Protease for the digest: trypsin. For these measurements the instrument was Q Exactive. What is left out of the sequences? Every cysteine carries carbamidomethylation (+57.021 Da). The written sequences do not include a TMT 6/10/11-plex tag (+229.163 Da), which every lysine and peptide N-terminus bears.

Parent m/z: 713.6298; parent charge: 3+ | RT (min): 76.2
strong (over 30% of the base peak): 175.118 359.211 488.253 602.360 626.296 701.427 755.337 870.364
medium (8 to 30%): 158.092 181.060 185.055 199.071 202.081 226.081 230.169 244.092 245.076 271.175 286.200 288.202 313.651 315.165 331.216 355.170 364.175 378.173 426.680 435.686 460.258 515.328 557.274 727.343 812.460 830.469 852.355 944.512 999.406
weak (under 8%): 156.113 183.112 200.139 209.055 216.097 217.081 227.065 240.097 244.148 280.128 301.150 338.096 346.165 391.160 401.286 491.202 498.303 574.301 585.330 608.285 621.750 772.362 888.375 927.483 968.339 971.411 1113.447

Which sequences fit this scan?
EES[Phospho]S[Phospho]EDENEVSNILR (99%)

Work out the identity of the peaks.
158.092 -> y1-NH3; 175.118 -> y1; 202.081 -> int(SN); 216.097 -> int(EN-CO); 217.081 -> int(ED-CO); 226.081 -> int(EN-H2O); 227.065 -> int(ED-H2O); 230.169 -> cleaved tag; 244.092 -> int(EN); 245.076 -> int(ED); 271.175 -> y2-NH3; 288.202 -> y2; 301.150 -> int(VSN); 315.165 -> int(SNI); 331.216 -> a1; 359.211 -> b1; 401.286 -> y3; 460.258 -> a2; 488.253 -> b2; 498.303 -> y4-NH3; 515.328 -> y4; 557.274 -> b3-H3PO4; 585.330 -> y5-NH3; 602.360 -> y5; 701.427 -> y6; 812.460 -> y7-H2O; 830.469 -> y7; 927.483 -> y8-NH3; 944.512 -> y8; 968.339 -> b6-H3PO4